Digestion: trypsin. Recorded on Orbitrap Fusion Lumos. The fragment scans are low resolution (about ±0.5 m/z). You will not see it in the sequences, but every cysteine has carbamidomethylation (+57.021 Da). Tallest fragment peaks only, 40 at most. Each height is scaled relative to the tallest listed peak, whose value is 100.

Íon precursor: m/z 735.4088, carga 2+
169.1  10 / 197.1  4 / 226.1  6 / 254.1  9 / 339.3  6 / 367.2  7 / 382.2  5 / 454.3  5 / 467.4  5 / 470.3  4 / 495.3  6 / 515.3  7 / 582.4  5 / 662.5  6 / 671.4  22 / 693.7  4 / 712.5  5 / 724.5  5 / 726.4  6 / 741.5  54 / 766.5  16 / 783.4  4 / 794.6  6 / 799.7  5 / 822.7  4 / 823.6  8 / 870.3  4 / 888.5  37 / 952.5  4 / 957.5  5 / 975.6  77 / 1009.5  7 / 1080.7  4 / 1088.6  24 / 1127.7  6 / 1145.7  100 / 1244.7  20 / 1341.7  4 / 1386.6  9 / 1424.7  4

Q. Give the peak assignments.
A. 515.3 y4; 741.5 y6 +PE; 888.5 y7 +F; 975.6 y8 +S; 1088.6 y9 +L; 1145.7 y10 +G; 1244.7 y11 +V; 1341.7 y12 +P; 671.4 y12++; 226.1 b3 +GAP; 382.2 b5 +VG; 495.3 b6 +L; 582.4 b7 +S; 724.5 y6-NH3; 957.5 y8-H2O; 1127.7 y10-H2O; 662.5 y12-H2O++; 467.4 a6; 726.4 parent-H2O++

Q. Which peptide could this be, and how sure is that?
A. GAPVGLSFPELNLR
Certainty: firm

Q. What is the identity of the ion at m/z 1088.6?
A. At m/z 1088.6 the ion is y9, which denotes the last 9 residues (LSFPELNLR), charge 1+.